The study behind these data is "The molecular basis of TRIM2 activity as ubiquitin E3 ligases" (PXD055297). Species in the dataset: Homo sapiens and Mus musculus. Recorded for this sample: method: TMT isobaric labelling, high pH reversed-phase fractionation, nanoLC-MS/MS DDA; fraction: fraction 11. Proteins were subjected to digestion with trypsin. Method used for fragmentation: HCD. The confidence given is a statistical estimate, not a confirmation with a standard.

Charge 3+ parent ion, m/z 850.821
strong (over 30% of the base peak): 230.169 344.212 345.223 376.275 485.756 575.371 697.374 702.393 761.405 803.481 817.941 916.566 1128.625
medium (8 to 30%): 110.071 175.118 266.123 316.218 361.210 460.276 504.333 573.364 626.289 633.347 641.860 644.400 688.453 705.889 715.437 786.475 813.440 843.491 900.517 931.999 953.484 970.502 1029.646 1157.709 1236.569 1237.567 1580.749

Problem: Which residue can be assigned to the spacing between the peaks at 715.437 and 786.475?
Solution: Difference 71.038, in line with alanine (A) (residue mass 71.037).

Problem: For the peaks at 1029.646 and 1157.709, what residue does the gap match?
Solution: For a gap of 128.063, the match is glutamine (Q), with residue mass 128.059.

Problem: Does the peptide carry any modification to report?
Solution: Yes, it carries a TMT 6/10/11-plex tag on the N-terminus and a TMT 6/10/11-plex tag on K20.

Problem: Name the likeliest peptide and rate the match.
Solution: (+229.16)-MVLAAAGGVEHQQLLDLAQK(+229.16) - 99%

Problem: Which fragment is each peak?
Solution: 110.071 imm(H) | 230.169 tag ion | 266.123 internal-HQ | 361.210 b1 | 376.275 y1 | 460.276 b2 | 504.333 y2 | 573.364 b3 | 575.371 y3 | 633.347 b11 2+ | 644.400 b4 | 688.453 y4 | 697.374 b12 2+ | 715.437 b5 | 761.405 b13 2+ | 786.475 b6 | 803.481 y5 | 817.941 b14 2+ | 843.491 b7 | 900.517 b8 | 916.566 y6 | 931.999 b16 2+ | 1029.646 y7 | 1128.625 b10 | 1157.709 y8

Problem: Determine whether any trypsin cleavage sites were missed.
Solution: None.

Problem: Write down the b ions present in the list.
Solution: b1, b2, b3, b4, b5, b6, b7, b8, b10, b11, b12, b13, b14 and b16.

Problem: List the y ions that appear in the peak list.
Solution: y1, y2, y3, y4, y5, y6, y7 and y8.